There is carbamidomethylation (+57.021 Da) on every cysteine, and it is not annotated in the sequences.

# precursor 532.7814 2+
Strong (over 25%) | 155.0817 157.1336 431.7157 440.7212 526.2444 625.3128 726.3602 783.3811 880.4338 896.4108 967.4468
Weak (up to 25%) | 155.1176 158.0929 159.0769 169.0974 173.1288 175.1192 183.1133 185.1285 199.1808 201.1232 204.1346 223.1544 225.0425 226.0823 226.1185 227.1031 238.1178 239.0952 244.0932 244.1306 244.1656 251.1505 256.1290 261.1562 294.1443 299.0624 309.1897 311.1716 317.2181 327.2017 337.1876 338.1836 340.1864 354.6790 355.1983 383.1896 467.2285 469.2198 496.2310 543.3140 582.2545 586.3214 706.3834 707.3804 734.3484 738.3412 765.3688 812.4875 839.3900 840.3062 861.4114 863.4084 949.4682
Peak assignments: 175.1192 y1 +R, 469.2198 y3 +YM, 526.2444 y4 +G, 625.3128 y5 +V, 726.3602 y6 +T, 783.3811 y7 +G, 880.4338 y8 +P, 440.7212 y8(2+), 185.1285 b2 +AI, 158.0929 y1-17, 354.6790 y6-18(2+), 765.3688 y7-18, 383.1896 y7-18(2+), 863.4084 y8-17, 431.7157 y8-18(2+), 157.1336 a2, 155.0817 PG internal, 159.0769 GT internal, 173.1288 TV-28 internal, 183.1133 TV-18 internal, 201.1232 TV internal, 238.1178 PGT-18 internal, 256.1290 PGT internal, 355.1983 PGTV internal
First choice: AIPGTVGYMR (prob. 99%)
Monoisotopic mass: 1063.5485 Da | Mass error: -0.2 ppm | Intensity explained: 70% | Organism: Aquifex aeolicus | Peptide ends: one end was not made by the enzyme

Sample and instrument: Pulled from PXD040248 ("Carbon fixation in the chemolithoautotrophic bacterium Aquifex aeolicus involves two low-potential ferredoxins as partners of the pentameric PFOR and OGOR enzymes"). The sample material stems from Aquifex aeolicus. Sample conditions: strain: VF5; material: cells; medium: SME mineral medium with thiosulfate under H2/CO2; time: late exponential phase; extract: total protein extract (5% SDS), S-Trap digestion. enzyme=trypsin. The instrument in this experiment was Q Exactive; ions were fragmented by HCD.